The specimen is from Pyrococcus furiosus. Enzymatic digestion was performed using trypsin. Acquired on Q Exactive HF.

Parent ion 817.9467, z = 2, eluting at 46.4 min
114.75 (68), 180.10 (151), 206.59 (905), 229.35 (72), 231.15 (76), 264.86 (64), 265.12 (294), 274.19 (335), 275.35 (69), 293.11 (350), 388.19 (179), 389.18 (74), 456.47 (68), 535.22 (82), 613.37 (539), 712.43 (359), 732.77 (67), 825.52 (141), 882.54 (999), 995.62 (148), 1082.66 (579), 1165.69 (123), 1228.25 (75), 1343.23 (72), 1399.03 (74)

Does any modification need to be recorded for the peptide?
Yes. Modification entry: oxidation on M4.

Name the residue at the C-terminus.
R = arginine.

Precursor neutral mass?
M = (m/z − 1.00728) × 2 = 1633.879 Da.

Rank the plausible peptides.
EYLM(ox)SLGIVPIEVR
Conf.: 99%

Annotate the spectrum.
274.19 y2, 613.37 y5, 712.43 y6, 825.52 y7, 882.54 y8, 995.62 y9, 1082.66 y10, 293.11 b2, 1165.69 y11-CH4SO, 388.19 b3-H2O, 535.22 b4-H2O, 265.12 a2

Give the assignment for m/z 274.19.
The ion observed at m/z 274.19 is y2. It represents the last 2 residues (VR), charge 1+.

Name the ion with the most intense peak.
That's y8 at m/z 882.54, in other words the last 8 residues (GIVPIEVR), charge 1+.

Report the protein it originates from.
DNA-directed RNA polymerase subunit beta (PF1564, Q8U0M3), residues 497 to 510.

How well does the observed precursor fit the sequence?
The calculated m/z comes out at 817.9447, for an error of +2.4 ppm.